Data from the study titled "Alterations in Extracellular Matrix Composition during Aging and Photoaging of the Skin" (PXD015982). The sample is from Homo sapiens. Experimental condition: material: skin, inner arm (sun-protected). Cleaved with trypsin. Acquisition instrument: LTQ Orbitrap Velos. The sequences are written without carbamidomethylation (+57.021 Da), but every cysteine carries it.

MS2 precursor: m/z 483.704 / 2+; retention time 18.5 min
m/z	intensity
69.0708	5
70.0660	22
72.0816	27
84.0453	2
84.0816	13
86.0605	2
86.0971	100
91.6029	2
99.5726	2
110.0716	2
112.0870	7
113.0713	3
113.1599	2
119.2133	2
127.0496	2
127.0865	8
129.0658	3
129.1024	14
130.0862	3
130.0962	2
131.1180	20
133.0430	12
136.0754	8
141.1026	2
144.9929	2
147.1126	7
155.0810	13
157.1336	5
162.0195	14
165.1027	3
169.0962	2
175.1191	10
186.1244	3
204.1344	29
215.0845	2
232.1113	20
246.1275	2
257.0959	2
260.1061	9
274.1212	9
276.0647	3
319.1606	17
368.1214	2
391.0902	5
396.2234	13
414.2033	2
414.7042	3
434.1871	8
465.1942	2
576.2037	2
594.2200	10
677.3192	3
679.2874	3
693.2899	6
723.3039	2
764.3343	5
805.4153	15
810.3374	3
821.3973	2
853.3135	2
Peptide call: ICVCDN[Deamidated]GK (99%)
Theoretical neutral mass: 965.3947 Da
Explained intensity: 60%
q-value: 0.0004
Protein's organism: Homo sapiens
Order taken from the database: none
Assigned peaks: 72.08 V immonium, 84.08 K-NH3 immonium, 86.10 L/I immonium, 129.10 y1-H2O, 130.09 y1-NH3, 133.04 C(cam) immonium, 147.11 y1, 186.12 y2-H2O, 204.13 y2, 232.11 internal CV-CO, 246.13 a2, 260.11 internal CV, 274.12 b2, 276.06 internal CD, 319.16 y3, 391.09 internal CDN[Deamidated], 434.19 y4, 576.20 y5-H2O, 594.22 y5, 693.29 y6, 853.31 y7